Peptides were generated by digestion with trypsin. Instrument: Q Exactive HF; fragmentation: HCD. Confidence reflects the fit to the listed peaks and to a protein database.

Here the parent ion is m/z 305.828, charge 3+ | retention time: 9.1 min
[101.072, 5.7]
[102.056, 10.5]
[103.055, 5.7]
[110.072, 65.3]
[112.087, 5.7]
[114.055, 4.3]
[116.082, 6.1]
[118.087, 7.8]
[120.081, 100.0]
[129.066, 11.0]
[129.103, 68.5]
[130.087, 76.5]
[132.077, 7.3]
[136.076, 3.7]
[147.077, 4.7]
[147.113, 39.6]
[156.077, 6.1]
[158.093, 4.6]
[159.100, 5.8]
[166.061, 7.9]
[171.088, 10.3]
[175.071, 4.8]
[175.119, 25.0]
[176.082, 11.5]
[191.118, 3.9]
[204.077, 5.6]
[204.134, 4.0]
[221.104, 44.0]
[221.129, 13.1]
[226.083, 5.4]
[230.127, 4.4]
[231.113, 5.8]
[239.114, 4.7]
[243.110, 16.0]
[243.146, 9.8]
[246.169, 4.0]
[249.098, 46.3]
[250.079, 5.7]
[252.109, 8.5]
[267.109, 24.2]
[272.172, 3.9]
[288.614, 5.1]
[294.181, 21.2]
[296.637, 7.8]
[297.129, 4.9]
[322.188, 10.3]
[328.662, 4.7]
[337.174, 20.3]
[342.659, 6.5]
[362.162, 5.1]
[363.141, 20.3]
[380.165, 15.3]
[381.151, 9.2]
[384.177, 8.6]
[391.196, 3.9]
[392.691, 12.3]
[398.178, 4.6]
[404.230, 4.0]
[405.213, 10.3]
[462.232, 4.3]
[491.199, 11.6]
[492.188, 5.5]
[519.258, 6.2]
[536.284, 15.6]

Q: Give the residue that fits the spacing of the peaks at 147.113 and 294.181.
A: The spacing comes out at 147.068. That corresponds to phenylalanine (F), residue mass 147.068.

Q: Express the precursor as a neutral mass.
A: Evaluating 3 × (m/z − 1.00728) gives 914.462 Da.

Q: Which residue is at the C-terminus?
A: Lysine, K.

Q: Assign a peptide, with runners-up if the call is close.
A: LEHNQFK (confidence 0.95)

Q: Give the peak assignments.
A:
y(1) 147.113
y(2) 294.181
y(4) 536.284
y(5)(2+) 337.174
y(1)-H2O 129.103
y(1)-NH3 130.087
y(3)-H2O 404.230
y(3)-NH3 405.213
y(4)-NH3 519.258
y(5)-NH3(2+) 328.662
y(6)-H2O(2+) 392.691
int EH-CO 239.114
int NQ 243.110
int EH-H2O 249.098
int HN 252.109
int EH 267.109
int EHN-H2O 363.141
int HNQ 380.165
int EHN 381.151
Imm-Q 101.072
Imm-E 102.056
Imm-H 110.072
Imm-F 120.081

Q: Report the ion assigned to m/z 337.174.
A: The ion observed at m/z 337.174 is y(5)(2+). It represents the last 5 residues (HNQFK), charge 2+.